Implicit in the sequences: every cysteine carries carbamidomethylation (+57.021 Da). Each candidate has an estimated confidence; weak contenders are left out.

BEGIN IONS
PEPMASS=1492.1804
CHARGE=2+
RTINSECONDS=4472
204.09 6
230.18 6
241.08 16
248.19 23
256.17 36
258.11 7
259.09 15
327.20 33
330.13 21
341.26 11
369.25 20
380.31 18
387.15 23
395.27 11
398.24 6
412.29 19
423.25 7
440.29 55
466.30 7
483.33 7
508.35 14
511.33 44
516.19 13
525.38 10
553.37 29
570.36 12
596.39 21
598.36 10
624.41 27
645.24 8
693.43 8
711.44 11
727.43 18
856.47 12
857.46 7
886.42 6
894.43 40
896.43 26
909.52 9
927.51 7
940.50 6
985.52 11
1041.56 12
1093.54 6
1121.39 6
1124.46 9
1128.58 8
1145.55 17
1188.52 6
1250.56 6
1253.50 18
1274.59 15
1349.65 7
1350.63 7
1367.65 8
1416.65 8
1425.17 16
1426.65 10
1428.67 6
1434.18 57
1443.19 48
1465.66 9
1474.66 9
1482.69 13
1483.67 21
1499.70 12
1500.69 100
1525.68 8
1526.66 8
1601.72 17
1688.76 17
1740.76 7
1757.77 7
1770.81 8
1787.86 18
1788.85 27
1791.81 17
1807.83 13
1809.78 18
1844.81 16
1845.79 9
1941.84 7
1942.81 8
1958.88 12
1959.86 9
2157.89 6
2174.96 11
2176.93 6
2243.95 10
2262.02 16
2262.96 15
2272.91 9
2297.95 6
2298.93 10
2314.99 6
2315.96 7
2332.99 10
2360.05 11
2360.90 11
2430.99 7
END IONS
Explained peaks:
ion	m/z
y2	248.19
y3	380.31
y5	596.39
y6	727.43
y7	856.47
y8	985.52
y9	1145.55
y10	1274.59
y12	1500.69
y13	1601.72
y14	1688.76
y16	1942.81
y19	2272.91
y21	2430.99
b3	256.17
b4	369.25
b5	440.29
b6	553.37
b7	624.41
b8	711.44
b10	927.51
b11	1041.56
b15	1483.67
y2-H2O	230.18
y12-H2O	1482.69
y15-H3PO4	1757.77
y16-H3PO4	1844.81
y17-H3PO4	1958.88
y19-H3PO4	2174.96
y21-H3PO4	2332.99
b8-H2O	693.43
b10-H2O	909.52
b15-H2O	1465.66
a4	341.26
a5	412.29
a6	525.38
precursor-H3PO4²⁺	1443.19
int. EE-H2O	241.08
int. EE	259.09
int. AALA	327.20
Putative IDs:
  LAALALASSENSS(ph)STPEECEEMSEK(+4)PK(+4) | 75%
  LAALALASSENS(ph)SSTPEECEEMSEK(+4)PK(+4) | 15%
  LAALALASSENSSS(ph)TPEECEEMSEK(+4)PK(+4) | 5%
The site of the modification is ambiguous.
Protein: Nucleolar protein 56 (NOP56, O00567)
Observed mass: 2982.346 Da

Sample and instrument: Sample: Homo sapiens. The study asks why CD22BBz CAR T-cells respond poorly to antigen-low leukemia, using SILAC phosphoproteomics. CD22BBz CAR Jurkat cells were co-incubated for 15 minutes with NALM6 cells expressing wild-type or low CD22. Heavy and light CAR-Jurkat cells were mixed per replicate, with label-flip in two of four replicates. Recorded for this sample: strain: Jurkat (CD22BBz CAR clone) co-incubated with NALM6; material: cells; time: 15 min co-incubation; extract: phosphopeptides (TiO2 and Fe-NTA enrichment); fraction: high pH fraction 11. Digest: trypsin. Acquired on Q Exactive HF-X with HCD.